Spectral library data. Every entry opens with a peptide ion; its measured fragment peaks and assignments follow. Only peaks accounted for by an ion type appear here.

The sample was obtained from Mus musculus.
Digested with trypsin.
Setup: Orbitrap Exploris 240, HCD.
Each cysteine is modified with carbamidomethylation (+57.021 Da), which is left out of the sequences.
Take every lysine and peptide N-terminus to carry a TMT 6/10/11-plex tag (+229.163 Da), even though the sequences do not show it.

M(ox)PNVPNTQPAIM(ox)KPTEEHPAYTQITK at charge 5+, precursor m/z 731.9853
[110.070:327] [imm H] [141.100:95] [int(PA-28)] [169.095:219] [int(PA)] [212.099:506] [int(PN)] [230.166:330] [tag ion] [295.136:197] [int(PNT-18)] [313.146:227] [int(PNT)] [376.270:305] [y1] [377.200:437] [b1] [441.202:101] [int(PNTQ)]
[477.316:670] [y2] [524.295:291] [b3-64] [575.827:86] [y8(2+)] [576.330:116] [y8(2+) M+1] [588.292:492] [b3] [590.398:364] [y3] [623.362:378] [b4-64] [644.355:115] [y9(2+)] [659.365:401] [a4] [687.358:999] [b4]
[718.454:183] [y4] [819.500:352] [y5] [843.786:98] [y18(3+)] [844.118:219] [y18(3+) M+1] [898.450:89] [b6] [982.559:188] [y6] [1053.598:109] [y7] [1150.647:441] [y8]
Match confidence: near certain